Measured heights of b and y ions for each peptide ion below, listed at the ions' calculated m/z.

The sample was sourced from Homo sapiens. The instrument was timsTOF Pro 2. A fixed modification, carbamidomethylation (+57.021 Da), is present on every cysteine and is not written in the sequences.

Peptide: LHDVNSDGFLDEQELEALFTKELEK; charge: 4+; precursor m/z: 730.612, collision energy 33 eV
- picco 323.692: 395 "y5 2+"
- picco 366.177: 383 "b3"
- picco 419.688: 537 "b8 2+"
- picco 465.246: 408 "b4"
- picco 493.222: 545 "b9 2+"
- picco 504.292: 291 "y8 2+"
- picco 518.282: 425 "y4"
- picco 539.811: 558 "y9 2+"
- picco 579.289: 529 "b5"
- picco 646.377: 212 "y5"
- picco 666.321: 379 "b6"
- picco 671.799: 641 "b12 2+"
- picco 725.395: 516 "y12 2+"
- picco 747.425: 312 "y6"
- picco 781.348: 437 "b7"
- picco 789.425: 616 "y13 2+"
- picco 838.369: 899 "b8"
- picco 853.946: 716 "y14 2+"
- picco 894.493: 296 "y7"
- picco 911.459: 999 "y15 2+"
- picco 968.002: 741 "y16 2+"
- picco 985.437: 283 "b9"
- picco 1007.577: 150 "y8"
- picco 1041.536: 275 "y17 2+"
- picco 1070.046: 287 "y18 2+"
- picco 1078.614: 541 "y9"
- picco 1098.521: 262 "b10"
- picco 1127.560: 320 "y19 2+"
- picco 1171.076: 445 "y20 2+"
- picco 1207.657: 175 "y10"
- picco 1320.741: 212 "y11"

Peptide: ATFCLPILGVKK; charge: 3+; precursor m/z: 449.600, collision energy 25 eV
- picco 275.208: 759 "y2"
- picco 377.763: 906 "y7 2+"
- picco 431.298: 786 "y4"
- picco 544.382: 796 "y5"
- picco 587.854: 842 "y10 2+"
- picco 754.519: 999 "y7"
- picco 867.603: 657 "y8"
- picco 1027.633: 546 "y9"

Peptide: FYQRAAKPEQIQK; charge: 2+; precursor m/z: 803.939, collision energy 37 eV
- picco 516.314: 679 "y4"
- picco 742.409: 445 "y6"
- picco 865.468: 741 "b7"
- picco 870.504: 999 "y7"
- picco 1091.563: 421 "b9"

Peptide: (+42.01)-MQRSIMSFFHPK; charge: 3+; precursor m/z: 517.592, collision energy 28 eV
- picco 244.166: 999 "y2"
- picco 264.650: 466 "y4 2+"
- picco 329.671: 569 "b5 2+"
- picco 338.184: 448 "y5 2+"
- picco 381.224: 511 "y3"
- picco 447.221: 470 "y7 2+"
- picco 528.293: 386 "y4"
- picco 545.250: 309 "b4"
- picco 658.334: 661 "b5"
- picco 675.361: 496 "y5"
- picco 689.358: 595 "y11 2+"
- picco 762.393: 826 "y6"
- picco 789.375: 217 "b6"
- picco 876.407: 202 "b7"
- picco 893.434: 400 "y7"
- picco 1170.543: 290 "b9"

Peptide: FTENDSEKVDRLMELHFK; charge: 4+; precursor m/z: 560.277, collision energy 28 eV
- picco 249.123: 628 "b2"
- picco 294.181: 828 "y2"
- picco 537.300: 257 "y8 2+"
- picco 594.813: 999 "y9 2+"
- picco 708.395: 500 "y11 2+"
- picco 873.946: 714 "y14 2+"
- picco 917.491: 792 "y7"
- picco 930.967: 464 "y15 2+"
- picco 995.489: 500 "y16 2+"